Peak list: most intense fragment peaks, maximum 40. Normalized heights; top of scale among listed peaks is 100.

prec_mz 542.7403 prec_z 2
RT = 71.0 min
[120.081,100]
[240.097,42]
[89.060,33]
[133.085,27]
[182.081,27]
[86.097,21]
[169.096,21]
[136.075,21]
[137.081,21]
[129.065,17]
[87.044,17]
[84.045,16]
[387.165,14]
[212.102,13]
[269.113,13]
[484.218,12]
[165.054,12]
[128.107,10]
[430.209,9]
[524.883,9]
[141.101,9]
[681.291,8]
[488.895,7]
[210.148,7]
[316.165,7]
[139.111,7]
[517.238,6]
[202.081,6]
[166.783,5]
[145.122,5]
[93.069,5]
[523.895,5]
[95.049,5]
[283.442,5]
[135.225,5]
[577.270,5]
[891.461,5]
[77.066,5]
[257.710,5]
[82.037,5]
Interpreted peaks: 84.045 = a(1) | 120.081 = Imm-F | 136.075 = Imm-Y | 141.101 = int. PA-CO | 169.096 = int. PA | 182.081 = y(1) | 202.081 = int. NS | 212.102 = a(2) | 240.097 = b(2) | 269.113 = y(2) | 316.165 = int. FPA | 387.165 = b(3) | 430.209 = int. PAFN | 484.218 = b(4) | 517.238 = int. PAFNS | 681.291 = y(6)-NH3
Candidate: (-17.03)-QQFPAFNSY (confident)
Formula: C52H65N11O15 | Error: -0.1 ppm | Intensity explained: 57% | Protein match: E3 ubiquitin-protein ligase RNF10 (RNF10, Q8N5U6) | Protein's organism: Homo sapiens | Measured neutral mass: 1083.466 Da

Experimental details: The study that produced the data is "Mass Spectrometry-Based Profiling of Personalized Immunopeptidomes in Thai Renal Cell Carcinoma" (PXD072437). Organism(s): Homo sapiens. The sample: material: kidney tumour tissue; clinical group: renal cell carcinoma; extract: HLA class I immunopeptides (W6/32 immunoprecipitation); fraction: 5. Keep in mind that nobody digested this sample with a protease before measuring it. Instrument for these spectra: Q Exactive HF.